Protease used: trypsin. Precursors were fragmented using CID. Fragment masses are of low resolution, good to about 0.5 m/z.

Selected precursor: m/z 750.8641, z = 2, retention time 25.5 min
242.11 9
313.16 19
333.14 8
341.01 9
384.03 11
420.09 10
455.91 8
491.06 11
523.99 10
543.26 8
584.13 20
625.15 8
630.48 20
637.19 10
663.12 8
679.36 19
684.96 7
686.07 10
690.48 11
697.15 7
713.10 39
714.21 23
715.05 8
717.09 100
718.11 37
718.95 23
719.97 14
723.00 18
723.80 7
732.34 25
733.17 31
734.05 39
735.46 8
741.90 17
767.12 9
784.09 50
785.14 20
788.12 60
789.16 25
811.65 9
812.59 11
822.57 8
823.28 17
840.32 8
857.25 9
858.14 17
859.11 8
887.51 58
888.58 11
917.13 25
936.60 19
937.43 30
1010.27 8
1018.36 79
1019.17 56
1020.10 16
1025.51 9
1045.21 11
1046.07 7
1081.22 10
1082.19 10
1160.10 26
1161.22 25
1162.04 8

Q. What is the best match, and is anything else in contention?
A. AAVVDQEAPEASGEK (99%)

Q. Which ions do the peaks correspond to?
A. 242.11: b3 | 333.14: y3 | 341.01: b4 | 420.09: y4 | 455.91: b5 | 491.06: y5 | 584.13: b6 | 713.10: b7 | 714.21: b7 isotope | 717.09: y7 | 718.11: y7 isotope | 741.90: precursor-H2O^2+ | 767.12: b8-NH3 | 784.09: b8 | 785.14: b8 isotope | 788.12: y8 | 789.16: y8 isotope | 917.13: y9 | 1010.27: b10 | 1045.21: y10 | 1046.07: y10 isotope | 1081.22: b11 | 1160.10: y11

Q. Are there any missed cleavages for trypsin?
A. No, none.

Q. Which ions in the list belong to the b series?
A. b3, b4, b5, b6, b7, b8, b10 and b11.

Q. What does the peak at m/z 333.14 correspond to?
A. The identity of the m/z 333.14 peak is y3: the last 3 residues (GEK), charge 1+.

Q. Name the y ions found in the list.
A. y3, y4, y5, y7, y8, y9, y10 and y11.